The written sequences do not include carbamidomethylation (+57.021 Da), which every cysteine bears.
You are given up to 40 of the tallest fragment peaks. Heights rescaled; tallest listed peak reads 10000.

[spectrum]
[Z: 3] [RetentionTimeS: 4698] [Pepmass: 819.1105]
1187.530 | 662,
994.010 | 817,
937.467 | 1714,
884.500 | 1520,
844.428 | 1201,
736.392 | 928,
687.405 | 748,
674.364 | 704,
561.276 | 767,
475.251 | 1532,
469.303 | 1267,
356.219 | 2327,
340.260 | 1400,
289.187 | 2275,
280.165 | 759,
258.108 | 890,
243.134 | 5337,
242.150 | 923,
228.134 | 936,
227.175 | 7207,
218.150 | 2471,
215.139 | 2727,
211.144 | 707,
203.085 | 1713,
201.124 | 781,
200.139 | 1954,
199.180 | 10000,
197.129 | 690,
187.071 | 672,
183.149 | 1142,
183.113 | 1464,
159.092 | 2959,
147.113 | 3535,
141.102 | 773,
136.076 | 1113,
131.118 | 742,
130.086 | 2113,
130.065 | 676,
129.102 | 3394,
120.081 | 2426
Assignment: LILEIWTDSTVRPEDVLGEAAK [99%]
Elemental formula: C110H179N27O36
Precursor mass error: +3.7 ppm
Share of listed intensity explained: 77%
Backbone bonds with an ion: 11 of 21
Protein match: DNA-directed RNA polymerase subunit alpha (rpoA, Q73PK8)
Precursor neutral mass: 2454.310 Da
Peak identities:
mz,ion
147.113,y1
218.150,y2
289.187,y3
475.251,y5
687.405,y7
736.392,y14²⁺
844.428,y16²⁺
937.467,y17²⁺
994.010,y18²⁺
227.175,b2
340.260,b3
469.303,b4
129.102,y1-H2O
130.086,y1-NH3
200.139,y2-H2O
201.124,y2-NH3
199.180,a2
187.071,internal GE
215.139,internal LE-CO
243.134,internal LE
258.108,internal GEA
356.219,internal ILE
159.092,imm W

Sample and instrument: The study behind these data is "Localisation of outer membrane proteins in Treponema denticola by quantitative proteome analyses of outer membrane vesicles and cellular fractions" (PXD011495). The origin of the sample is Treponema denticola ATCC 35405. Recorded for this sample: strain: ATCC 35405. The protein sample was treated with trypsin for digestion. Spectra from Q Exactive.